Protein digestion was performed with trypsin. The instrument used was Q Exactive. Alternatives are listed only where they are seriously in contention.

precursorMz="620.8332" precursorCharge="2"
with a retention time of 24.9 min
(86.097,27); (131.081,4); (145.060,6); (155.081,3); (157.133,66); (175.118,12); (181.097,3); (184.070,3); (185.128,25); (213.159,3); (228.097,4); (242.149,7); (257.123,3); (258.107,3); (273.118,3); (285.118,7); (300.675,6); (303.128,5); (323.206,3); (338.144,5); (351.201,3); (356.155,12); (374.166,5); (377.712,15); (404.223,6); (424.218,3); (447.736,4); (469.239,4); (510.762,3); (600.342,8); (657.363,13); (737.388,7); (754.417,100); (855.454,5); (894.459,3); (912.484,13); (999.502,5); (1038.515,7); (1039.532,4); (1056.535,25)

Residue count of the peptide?
13 residues.

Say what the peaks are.
175.118 [y1]; 404.223 [y3]; 600.342 [y5]; 657.363 [y6]; 754.417 [y7]; 377.712 [y7++]; 912.484 [y9]; 1056.535 [y11]; 185.128 [b2]; 242.149 [b3]; 737.388 [y7-NH3]; 447.736 [y9-H2O++]; 469.239 [b6-H2O]; 157.133 [a2]; 145.060 [int GS]; 155.081 [int PG]; 303.128 [int GSGT]; 351.201 [int PGPV]; 86.097 [Imm-L/I]

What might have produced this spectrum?
AIGSGTPGPVTQR
Conf.: 99%

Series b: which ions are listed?
b2 and b3.

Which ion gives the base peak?
m/z 754.417, ion y7, the last 7 residues (PGPVTQR), charge 1+.